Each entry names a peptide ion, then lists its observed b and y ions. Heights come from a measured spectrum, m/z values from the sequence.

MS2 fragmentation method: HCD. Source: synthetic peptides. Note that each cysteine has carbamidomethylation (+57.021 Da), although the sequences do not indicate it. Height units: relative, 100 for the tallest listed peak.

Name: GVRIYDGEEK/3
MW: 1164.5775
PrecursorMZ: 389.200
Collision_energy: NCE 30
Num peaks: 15
147.113 34 y1
157.097 10 b2
231.613 1 y4²⁺
276.155 47 y2
313.198 100 b3
405.198 7 y3
426.282 49 b4
462.219 72 y4
505.251 36 y8²⁺
554.785 4 y9²⁺
577.246 74 y5
589.346 17 b5
704.373 8 b6
740.310 11 y6
761.394 5 b7

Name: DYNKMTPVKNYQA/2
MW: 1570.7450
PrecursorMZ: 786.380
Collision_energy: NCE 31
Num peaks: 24
218.114 34 y2
279.098 39 b2
381.177 13 y3
393.140 27 b3
475.226 12 b8²⁺
495.220 6 y4
521.235 20 b4
590.313 16 y10²⁺
596.295 14 b10²⁺
623.315 41 y5
647.335 13 y11²⁺
652.276 47 b5
677.827 21 b11²⁺
728.866 10 y12²⁺
741.856 28 b12²⁺
753.324 83 b6
819.436 100 y7
920.484 56 y8
949.445 23 b8
1051.524 36 y9
1077.540 16 b9
1179.619 13 y10
1191.583 10 b10
1354.646 14 b11

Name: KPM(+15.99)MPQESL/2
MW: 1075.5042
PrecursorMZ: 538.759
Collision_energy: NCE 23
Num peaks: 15
132.102 27 y1
219.134 72 y2
226.155 4 b2
348.177 9 y3
365.175 14 b6²⁺
373.190 4 b3
429.696 44 b7²⁺
473.212 52 b8²⁺
476.235 2 y4
504.231 28 b4
573.288 17 y5
704.328 4 y6
729.342 50 b6
858.385 100 b7
945.417 35 b8

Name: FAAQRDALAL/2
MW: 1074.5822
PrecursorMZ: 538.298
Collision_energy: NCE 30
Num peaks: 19
132.102 85 y1
203.139 83 y2
219.113 45 b2
290.150 7 b3
316.223 1 y3
345.172 6 b6²⁺
380.690 26 b7²⁺
418.208 1 b4
437.233 12 b8²⁺
472.751 3 b9²⁺
574.310 5 b5
658.388 7 y6
689.337 9 b6
760.374 66 b7
786.447 14 y7
857.484 58 y8
873.458 100 b8
928.521 19 y9
944.495 45 b9

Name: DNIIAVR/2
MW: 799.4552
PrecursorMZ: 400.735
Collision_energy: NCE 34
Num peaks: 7
175.119 41 y1
230.077 76 b2
274.187 9 y2
343.161 5 b3
345.224 93 y3
458.309 100 y4
571.393 33 y5

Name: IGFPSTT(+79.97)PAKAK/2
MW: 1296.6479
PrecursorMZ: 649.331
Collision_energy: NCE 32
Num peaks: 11
147.113 23 y1
171.113 16 b2
218.150 18 y2
318.181 17 b3
490.744 100 y9²⁺
514.335 58 y5
564.278 12 y10²⁺
796.396 8 y7
883.428 20 y8
980.481 64 y9
1184.571 7 y11

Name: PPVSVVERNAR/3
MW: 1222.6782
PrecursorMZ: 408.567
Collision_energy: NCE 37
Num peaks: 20
175.119 32 y1
195.113 3 b2
246.156 4 y2
258.654 13 y4²⁺
294.181 2 b3
323.175 2 y5²⁺
360.199 11 y3
372.709 5 y6²⁺
381.213 4 b4
422.243 11 y7²⁺
465.759 78 y8²⁺
480.282 1 b5
515.294 70 y9²⁺
516.300 14 y4
563.820 100 y10²⁺
645.343 2 y5
744.411 5 y6
843.480 2 y7
930.512 9 y8
1029.580 3 y9

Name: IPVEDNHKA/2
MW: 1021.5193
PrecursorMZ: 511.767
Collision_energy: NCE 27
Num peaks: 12
211.144 7 b2
218.150 4 y2
310.213 1 b3
406.698 4 y7²⁺
455.225 100 y8²⁺
467.243 12 b8²⁺
469.252 2 y4
584.279 2 y5
713.321 10 y6
805.384 2 b7
812.390 15 y7
909.442 14 y8

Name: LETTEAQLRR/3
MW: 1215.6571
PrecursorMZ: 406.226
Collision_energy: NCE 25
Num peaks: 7
175.119 3 y1
243.134 11 b2
322.204 3 y5²⁺
386.725 3 y6²⁺
437.249 9 y7²⁺
487.773 100 y8²⁺
552.294 43 y9²⁺